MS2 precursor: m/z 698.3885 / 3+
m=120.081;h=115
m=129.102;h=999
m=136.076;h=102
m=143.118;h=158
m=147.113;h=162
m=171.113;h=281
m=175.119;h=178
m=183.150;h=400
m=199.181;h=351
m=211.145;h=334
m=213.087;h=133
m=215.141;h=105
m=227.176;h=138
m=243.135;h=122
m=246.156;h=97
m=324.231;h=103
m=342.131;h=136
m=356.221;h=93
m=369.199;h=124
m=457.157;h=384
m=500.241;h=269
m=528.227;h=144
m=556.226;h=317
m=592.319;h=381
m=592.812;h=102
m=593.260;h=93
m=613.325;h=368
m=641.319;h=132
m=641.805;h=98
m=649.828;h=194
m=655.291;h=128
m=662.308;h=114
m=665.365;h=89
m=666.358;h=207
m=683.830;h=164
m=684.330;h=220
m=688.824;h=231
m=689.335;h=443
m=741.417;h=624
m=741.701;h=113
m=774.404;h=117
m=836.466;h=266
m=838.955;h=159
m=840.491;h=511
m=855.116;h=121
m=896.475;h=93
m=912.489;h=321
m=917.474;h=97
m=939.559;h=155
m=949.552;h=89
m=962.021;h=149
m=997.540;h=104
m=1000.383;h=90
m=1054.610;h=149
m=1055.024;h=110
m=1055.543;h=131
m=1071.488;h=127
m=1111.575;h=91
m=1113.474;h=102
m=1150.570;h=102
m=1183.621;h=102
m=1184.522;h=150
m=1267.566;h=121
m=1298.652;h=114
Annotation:
ion	m/z
y_1 +K	147.113
y_6	666.358
y_8 +GI	836.466
y_9 +L	949.552
y_15++	838.955
y_16++ +F	912.489
y_17++ +V	962.021
y_18++ +A	997.540
y_18+++	665.365
b_2 +VA	171.113
y_1-H2O	129.102
a_2	143.118
F immonium	120.081
Y immonium	136.076
Match: VAVFNENKELLGIGKYNGK [90%]
Formula: C95H153N25O28 | Mass error: +5.7 ppm | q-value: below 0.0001 | Source protein: 60S ribosome subunit biogenesis protein NIP7 (MMP0016, Q6M1A1) | Species: Methanococcus maripaludis | Order taken from the database: N5-L10, G12-I13, G14-G18

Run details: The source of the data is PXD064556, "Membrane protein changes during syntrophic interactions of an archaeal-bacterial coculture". Species in the dataset: Nitratidesulfovibrio vulgaris str. Hildenborough and Methanococcus maripaludis S2. Conditions of this sample: treatment: monoculture; material: whole cells; medium: CCMA medium, anaerobic, 37 °C; time: stationary phase. Cleaved with trypsin. Fragmentation by HCD; spectra measured on Orbitrap Exploris 480.